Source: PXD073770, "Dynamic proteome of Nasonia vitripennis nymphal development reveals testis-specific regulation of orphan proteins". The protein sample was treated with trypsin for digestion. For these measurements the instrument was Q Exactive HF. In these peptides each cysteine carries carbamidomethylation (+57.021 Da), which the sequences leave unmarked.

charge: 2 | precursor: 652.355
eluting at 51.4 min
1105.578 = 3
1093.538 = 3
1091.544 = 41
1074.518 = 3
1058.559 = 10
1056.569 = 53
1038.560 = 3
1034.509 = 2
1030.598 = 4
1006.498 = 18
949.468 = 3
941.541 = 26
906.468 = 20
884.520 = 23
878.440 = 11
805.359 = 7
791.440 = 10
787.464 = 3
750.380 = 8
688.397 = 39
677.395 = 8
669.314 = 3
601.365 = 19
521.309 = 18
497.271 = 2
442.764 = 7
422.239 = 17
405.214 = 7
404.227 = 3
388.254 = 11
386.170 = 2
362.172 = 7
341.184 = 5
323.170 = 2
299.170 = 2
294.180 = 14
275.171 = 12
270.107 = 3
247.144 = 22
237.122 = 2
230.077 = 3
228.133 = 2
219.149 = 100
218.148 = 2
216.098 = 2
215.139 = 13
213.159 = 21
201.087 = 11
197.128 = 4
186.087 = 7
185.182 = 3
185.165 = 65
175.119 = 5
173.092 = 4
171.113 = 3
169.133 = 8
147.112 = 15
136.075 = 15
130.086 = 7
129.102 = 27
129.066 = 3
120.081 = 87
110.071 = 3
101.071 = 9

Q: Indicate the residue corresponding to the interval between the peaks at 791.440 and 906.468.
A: The observed gap, 115.028, agrees with the residue mass of aspartate (D), 115.027.

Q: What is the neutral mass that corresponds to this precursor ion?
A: That works out to 1302.695 Da: (m/z − 1.00728) × 2.

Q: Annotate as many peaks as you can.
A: y1 +K 147.112, y2 +F 294.180, y3 +Q 422.239, y4 +V 521.309, y6 +GV 677.395, y7 +N 791.440, y8 +D 906.468, y10 +GQ 1091.544, b2 +VL 213.159, y1-H2O 129.102, y1-NH3 130.086, y3-H2O 404.227, y3-NH3 405.214, y10-NH3 1074.518, a2 185.165, internal LGQ 299.170, Q immonium 101.071, F immonium 120.081

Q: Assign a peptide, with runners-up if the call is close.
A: VLGQDNGVVQFK (confidence 0.99)
Probably mixed in: FVDGPVSGGVIGAK/2 at m/z 651.86, with y2 218.148, b2 247.144, y3 275.171, b3 362.172, y4 388.254, y7 601.365, y8 688.397, y9 787.464, y10 884.520, y11 941.541, y12 1056.569